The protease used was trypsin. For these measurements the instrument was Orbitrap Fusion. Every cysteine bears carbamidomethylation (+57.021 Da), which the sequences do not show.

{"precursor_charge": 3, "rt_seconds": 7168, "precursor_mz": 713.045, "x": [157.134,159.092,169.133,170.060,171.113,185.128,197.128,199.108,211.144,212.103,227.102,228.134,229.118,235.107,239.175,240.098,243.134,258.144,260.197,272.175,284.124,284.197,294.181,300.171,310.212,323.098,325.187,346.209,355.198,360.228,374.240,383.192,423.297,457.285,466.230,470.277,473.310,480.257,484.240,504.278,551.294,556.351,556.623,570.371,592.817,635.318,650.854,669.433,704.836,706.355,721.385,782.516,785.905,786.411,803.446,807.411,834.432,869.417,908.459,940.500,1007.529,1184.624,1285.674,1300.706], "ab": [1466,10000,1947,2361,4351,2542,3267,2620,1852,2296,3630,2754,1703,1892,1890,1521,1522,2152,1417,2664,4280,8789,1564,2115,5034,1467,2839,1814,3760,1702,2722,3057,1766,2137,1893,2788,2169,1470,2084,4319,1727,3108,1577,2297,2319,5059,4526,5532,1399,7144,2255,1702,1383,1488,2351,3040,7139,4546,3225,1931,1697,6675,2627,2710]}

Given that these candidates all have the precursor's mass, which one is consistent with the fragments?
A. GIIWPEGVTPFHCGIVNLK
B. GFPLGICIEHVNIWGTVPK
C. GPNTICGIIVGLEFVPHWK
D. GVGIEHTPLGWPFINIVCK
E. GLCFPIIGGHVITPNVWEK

A - GIIWPEGVTPFHCGIVNLK.

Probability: 99%
Fragment matches: 159.09 -> immonium W; 284.20 -> b3; 834.43 -> y15++; 1184.62 -> y10; 171.11 -> b2; 284.12 -> PEG internal; 355.20 -> GVTP internal; 383.19 -> PEGV internal; 470.28 -> b4; 374.24 -> y3; 1285.67 -> y11; 803.45 -> y7; 592.82 -> y10++; 721.39 -> y13++; 473.31 -> y4; 258.14 -> GVT internal; 484.24 -> PEGVT internal; 940.50 -> y8; 786.41 -> y7-NH3; 260.20 -> y2; 785.91 -> y14++
Probable co-eluting peptide: LPVIFVIENNQYAMGTAQK [z=3] - 211.14 -> b2; 310.21 -> b3; 346.21 -> y3; 423.30 -> b4; 504.28 -> y5; 635.32 -> y6; 669.43 -> b6; 706.36 -> y7; 782.52 -> b7; 869.42 -> y8